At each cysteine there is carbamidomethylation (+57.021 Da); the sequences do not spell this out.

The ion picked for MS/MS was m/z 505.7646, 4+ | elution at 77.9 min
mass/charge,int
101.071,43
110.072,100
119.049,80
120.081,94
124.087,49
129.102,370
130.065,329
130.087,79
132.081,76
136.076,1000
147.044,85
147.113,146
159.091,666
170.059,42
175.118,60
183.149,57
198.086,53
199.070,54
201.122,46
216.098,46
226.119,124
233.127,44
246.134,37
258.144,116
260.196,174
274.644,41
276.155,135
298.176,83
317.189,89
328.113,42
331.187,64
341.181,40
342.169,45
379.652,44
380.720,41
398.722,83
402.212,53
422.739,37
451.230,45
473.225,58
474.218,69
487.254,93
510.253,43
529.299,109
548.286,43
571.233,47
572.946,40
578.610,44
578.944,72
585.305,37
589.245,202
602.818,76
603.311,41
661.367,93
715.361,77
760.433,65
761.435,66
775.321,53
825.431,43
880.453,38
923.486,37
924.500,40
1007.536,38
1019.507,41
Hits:
1. GSKVDIDTPQVDVHGPDLK [fairly confident, 90%]
Modified residues: none | Elemental formula: C87H142N24O31 | Calculated mass: 2019.0273 Da | Share of listed intensity explained: 21% | Backbone bonds with an ion: 7 of 18 | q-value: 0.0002 | Neutral mass: 2019.029 Da | Order taken from the database: G1-D5, I6-D7, P9-V11, D12-H14, G15-D17
Interpreted peaks:
| m/z | ion |
|---|---|
| 147.11 | y1 |
| 260.20 | y2 |
| 529.30 | y5 |
| 880.45 | y8 |
| 602.82 | y11(2+) |
| 402.21 | y11(3+) |
| 487.25 | b5 |
| 715.36 | b7 |
| 129.10 | y1-H2O |
| 130.09 | y1-NH3 |
| 101.07 | Q immonium |
| 110.07 | H immonium |

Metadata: Taxon: Mus musculus. Sample conditions: genotype: wild type; material: lung; extract: integral membrane fraction (carbonate-extracted); time: adult. The protein sample was treated with trypsin for digestion.